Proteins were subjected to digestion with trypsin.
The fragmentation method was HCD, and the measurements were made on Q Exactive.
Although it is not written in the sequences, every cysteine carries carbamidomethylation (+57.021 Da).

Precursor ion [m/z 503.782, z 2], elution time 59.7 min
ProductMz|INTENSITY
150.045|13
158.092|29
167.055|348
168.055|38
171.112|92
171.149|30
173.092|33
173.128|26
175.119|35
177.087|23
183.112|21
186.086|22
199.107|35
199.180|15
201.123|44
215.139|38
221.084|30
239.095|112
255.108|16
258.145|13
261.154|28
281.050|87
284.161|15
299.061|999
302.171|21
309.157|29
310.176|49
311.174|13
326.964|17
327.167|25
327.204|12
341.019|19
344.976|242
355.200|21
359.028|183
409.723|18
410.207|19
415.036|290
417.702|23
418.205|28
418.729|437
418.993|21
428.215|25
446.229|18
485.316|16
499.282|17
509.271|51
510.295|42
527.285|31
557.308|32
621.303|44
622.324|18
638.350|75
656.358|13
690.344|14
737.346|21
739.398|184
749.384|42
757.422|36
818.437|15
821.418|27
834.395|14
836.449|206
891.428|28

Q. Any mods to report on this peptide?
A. No reportable modification.

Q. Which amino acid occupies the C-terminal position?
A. Lysine, i.e. K.

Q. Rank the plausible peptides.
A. GLPTQTVYK - confident

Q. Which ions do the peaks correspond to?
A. 310.176 = y2; 510.295 = y4; 638.350 = y5; 739.398 = y6; 836.449 = y7; 418.729 = y7(2+); 171.112 = b2; 818.437 = y7-H2O; 409.723 = y7-H2O(2+); 309.157 = int PTQ-H2O; 327.167 = int PTQ; 428.215 = int PTQT; 527.285 = int PTQTV; 690.344 = int PTQTVY

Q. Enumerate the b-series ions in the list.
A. b2.